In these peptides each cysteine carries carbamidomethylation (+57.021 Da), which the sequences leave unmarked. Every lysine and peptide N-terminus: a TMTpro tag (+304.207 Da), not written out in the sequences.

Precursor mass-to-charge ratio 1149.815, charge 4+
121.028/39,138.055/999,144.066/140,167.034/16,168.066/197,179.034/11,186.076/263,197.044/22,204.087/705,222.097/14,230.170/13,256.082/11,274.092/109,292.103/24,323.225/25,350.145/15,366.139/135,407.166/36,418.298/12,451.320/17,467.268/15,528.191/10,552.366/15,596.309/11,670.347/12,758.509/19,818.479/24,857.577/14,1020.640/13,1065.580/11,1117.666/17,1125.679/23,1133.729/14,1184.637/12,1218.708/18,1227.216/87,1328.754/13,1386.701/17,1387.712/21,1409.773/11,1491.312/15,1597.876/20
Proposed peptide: LLQVVYLHSNNITK plus an N-glycan near 2346 Da; its composition is open [0.90]
Measured neutral mass: 4595.231 Da
Fragment matches:
121.028/39 none,138.055/999 oxonium HexNAc fragment,144.066/140 oxonium HexNAc fragment,167.034/16 none,168.066/197 oxonium HexNAc-2H2O,179.034/11 none,186.076/263 oxonium HexNAc-H2O,197.044/22 none,204.087/705 oxonium HexNAc,222.097/14 none,230.170/13 none,256.082/11 none,274.092/109 none,292.103/24 none,323.225/25 none,350.145/15 none,366.139/135 oxonium HexHexNAc,407.166/36 none,418.298/12 b1,451.320/17 y1,467.268/15 none,528.191/10 oxonium Hex2HexNAc,552.366/15 y2,596.309/11 none,670.347/12 none,758.509/19 b4,818.479/24 Y1^3,857.577/14 b5,1020.640/13 b6,1065.580/11 none,1117.666/17 none,1125.679/23 Y0^2,1133.729/14 b7,1184.637/12 none,1218.708/18 none,1227.216/87 Y1^2,1328.754/13 Y2^2,1386.701/17 none,1387.712/21 none,1409.773/11 Y3^2,1491.312/15 none,1597.876/20 none

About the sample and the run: The sample is from Homo sapiens. Conditions of this sample: material: aortic valve leaflet; extract: guanidine HCl extract, glycopeptide enriched (HILIC-Z); multiplexed groups: control valve, noncalcified and calcified regions of diseased valve, pooled reference. The protease here was trypsin. Spectra were acquired by HCD fragmentation; the instrument was Orbitrap Ascend.